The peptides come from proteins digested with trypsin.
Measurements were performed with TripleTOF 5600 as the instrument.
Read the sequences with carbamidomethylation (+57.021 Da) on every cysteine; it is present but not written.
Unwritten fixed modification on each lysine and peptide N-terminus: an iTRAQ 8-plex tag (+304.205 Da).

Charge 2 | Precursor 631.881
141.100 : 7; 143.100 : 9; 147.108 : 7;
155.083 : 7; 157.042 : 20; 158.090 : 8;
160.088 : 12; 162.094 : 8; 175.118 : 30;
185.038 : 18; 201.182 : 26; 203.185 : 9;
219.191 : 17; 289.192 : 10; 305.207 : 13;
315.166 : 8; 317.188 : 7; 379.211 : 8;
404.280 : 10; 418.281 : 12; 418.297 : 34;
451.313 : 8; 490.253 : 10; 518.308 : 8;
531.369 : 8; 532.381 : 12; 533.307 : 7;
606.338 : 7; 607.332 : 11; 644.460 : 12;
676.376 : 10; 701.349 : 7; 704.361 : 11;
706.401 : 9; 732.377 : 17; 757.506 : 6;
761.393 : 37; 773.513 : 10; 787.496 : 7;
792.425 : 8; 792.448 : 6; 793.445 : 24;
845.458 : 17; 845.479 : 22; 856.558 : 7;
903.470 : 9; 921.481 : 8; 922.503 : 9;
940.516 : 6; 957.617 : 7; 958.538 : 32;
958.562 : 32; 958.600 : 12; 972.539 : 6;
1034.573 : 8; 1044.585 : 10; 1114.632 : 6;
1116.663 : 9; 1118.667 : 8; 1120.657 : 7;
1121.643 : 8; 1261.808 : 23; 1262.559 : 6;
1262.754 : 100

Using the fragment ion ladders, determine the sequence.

Neutral mass 1261.747 Da (precursor m/z 631.881, 2+).

Here is the y series, read from the C-terminus and starting from water plus a proton (19.018):
y1 175.118: +156.100 = R
y? 490.253: +315.135 = a gap, perhaps E + W
y? 732.377: +242.124 = a gap, perhaps E + L/I
y? 845.479: +113.102 = L/I
Going from the last y ion to the whole peptide (MH+): 417.28 = L/I with the terminal +304.21

b series (read from the N-terminus; start 1.007, a proton):
b1 418.297: +417.290 = L/I with the terminal +304.21
b2 531.369: +113.072 = L/I
b3 644.460: +113.091 = L/I
b4 773.513: +129.053 = E

Partial sequence: LLLE[315.135 Da]R. L is written for L/I.

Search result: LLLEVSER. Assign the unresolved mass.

315.135: VSE, 315.143 by calculation
Calculated mass 1261.755 Da; observed 1261.747 Da.

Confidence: confident, 99%
Labelled peaks: 158.090 y1-NH3+, 175.118 y1+, 418.297 b1+, 490.253 y4+, 531.369 b2+, 644.460 b3+, 732.377 y6+, 773.513 b4+, 845.479 y7+, 1262.754 precursor+